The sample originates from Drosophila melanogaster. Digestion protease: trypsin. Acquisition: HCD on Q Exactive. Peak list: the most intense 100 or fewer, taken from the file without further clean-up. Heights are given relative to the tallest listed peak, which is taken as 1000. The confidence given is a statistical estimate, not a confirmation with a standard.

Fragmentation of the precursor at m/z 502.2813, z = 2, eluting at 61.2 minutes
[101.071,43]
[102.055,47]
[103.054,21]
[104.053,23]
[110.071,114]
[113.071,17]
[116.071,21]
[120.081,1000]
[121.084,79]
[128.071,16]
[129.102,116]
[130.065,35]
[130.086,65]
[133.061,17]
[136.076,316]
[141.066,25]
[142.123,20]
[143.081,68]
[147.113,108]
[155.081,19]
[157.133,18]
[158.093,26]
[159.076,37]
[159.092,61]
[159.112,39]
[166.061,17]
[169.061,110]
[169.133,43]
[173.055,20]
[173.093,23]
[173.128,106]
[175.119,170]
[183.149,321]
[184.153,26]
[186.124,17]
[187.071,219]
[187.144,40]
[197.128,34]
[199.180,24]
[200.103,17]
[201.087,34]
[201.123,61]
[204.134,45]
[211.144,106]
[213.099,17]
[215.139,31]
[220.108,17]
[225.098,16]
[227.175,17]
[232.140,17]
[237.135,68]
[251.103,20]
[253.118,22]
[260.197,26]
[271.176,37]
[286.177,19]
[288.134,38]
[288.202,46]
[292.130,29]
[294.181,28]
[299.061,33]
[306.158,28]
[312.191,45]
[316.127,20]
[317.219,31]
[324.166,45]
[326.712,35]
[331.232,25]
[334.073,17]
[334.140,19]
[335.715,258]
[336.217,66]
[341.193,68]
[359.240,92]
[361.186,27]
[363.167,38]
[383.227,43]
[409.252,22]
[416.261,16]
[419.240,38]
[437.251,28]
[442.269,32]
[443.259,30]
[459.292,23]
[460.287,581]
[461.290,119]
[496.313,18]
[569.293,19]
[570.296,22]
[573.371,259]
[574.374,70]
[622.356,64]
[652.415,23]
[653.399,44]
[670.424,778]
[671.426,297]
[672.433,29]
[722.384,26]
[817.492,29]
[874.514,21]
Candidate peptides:
#1 EGFPITALR (very strong)
Theoretical neutral mass: 1002.5498 Da; Error: -1.8 ppm; Intensity explained: 69%; Backbone bonds with an ion: 8 of 8; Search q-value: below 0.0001; Organism: Drosophila melanogaster; Precursor neutral mass: 1002.548 Da
Fragment ions:
175.119  y1+
288.202  y2+
359.240  y3+
460.287  y4+
573.371  y5+
670.424  y6+
335.715  y6++
817.492  y7+
409.252  y7++
874.514  y8+
187.071  b2+
334.140  b3+
158.093  y1-NH3+
271.176  y2-NH3+
443.259  y4-NH3+
652.415  y6-H2O+
653.399  y6-NH3+
326.712  y6-H2O++
169.061  b2-H2O+
316.127  b3-H2O+
102.055  a1+
159.076  a2+
155.081  internal-TA-H2O
173.093  internal-TA
183.149  internal-PI-CO
187.144  internal-IT-CO
197.128  internal-IT-H2O
211.144  internal-PI
215.139  internal-IT
286.177  internal-ITA
294.181  internal-PIT-H2O
312.191  internal-PIT
383.227  internal-PITA
496.313  internal-PITAL
120.081  immonium F
121.084  immonium F M+1
184.153  internal-PI-CO M+1
336.217  y6++ M+1
461.290  y4+ M+1
574.374  y5+ M+1
671.426  y6+ M+1
672.433  y6+ M+2